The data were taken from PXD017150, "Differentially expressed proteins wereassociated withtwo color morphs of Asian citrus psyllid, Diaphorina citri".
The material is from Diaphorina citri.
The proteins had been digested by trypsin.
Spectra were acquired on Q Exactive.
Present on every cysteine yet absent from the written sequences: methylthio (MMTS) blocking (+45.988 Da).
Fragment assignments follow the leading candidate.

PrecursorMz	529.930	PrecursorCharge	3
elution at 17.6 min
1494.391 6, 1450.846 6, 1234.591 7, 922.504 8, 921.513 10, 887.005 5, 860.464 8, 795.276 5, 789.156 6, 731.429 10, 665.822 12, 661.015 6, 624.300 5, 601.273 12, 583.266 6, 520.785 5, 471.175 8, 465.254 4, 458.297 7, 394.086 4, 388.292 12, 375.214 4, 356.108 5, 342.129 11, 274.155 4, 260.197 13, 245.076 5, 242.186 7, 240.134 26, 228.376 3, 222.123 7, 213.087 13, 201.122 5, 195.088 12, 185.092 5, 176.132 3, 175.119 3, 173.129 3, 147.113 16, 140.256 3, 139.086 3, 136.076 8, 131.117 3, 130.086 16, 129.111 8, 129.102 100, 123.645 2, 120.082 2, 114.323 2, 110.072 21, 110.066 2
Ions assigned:
- 147.113: y1+
- 260.197: y2+
- 388.292: y3+
- 731.429: y6+
- 860.464: y7+
- 665.822: y11++
- 129.102: y1-H2O+
- 130.086: y1-NH3+
- 242.186: y2-H2O+
- 240.134: b2-H2O+
- 342.129: int. PDE
- 471.175: int. PDEE
Plausible peptides:
#1 EKPDEEEDDIKLK (99%)
Chemical formula: C67H110N16O28
Explained intensity: 51%
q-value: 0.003
Protein's organism: Diaphorina citri